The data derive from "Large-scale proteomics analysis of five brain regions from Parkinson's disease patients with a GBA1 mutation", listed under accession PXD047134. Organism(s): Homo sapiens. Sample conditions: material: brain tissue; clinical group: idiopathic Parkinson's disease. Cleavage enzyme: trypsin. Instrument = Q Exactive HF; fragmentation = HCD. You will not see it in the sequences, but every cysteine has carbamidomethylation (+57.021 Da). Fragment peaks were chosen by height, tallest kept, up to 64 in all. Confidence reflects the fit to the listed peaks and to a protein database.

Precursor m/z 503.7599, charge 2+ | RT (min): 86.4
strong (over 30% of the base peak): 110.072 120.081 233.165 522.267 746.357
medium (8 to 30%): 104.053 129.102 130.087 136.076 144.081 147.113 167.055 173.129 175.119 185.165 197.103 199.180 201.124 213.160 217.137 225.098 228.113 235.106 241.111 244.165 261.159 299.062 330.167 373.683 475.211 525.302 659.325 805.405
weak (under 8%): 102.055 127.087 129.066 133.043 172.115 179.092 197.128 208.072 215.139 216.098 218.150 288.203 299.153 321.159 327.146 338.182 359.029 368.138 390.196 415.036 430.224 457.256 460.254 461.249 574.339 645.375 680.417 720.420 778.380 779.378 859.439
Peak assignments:
175.12  y1
338.18  y2
522.27  y4
659.33  y5
330.17  y5++
746.36  y6
373.68  y6++
859.44  y7
430.22  y7++
261.16  b2
321.16  y2-NH3
233.17  a2
173.13  internal LS-CO
197.10  internal SH-CO
201.12  internal LS
225.10  internal SH
110.07  Imm-H
120.08  Imm-F
136.08  Imm-Y
Possible identities:
1. FLSHPSYR: 99%
Modified residues: none
Molecular formula: C47H67N13O12
Theoretical neutral mass: 1005.5032 Da
Precursor error: +2.0 ppm
Share of listed intensity explained: 58%
Bonds covered: 6 of 7
Species: Homo sapiens
Neutral mass: 1005.505 Da
Specificity: one end was not made by the enzyme
Order not fixed by the main ion series: P5-S6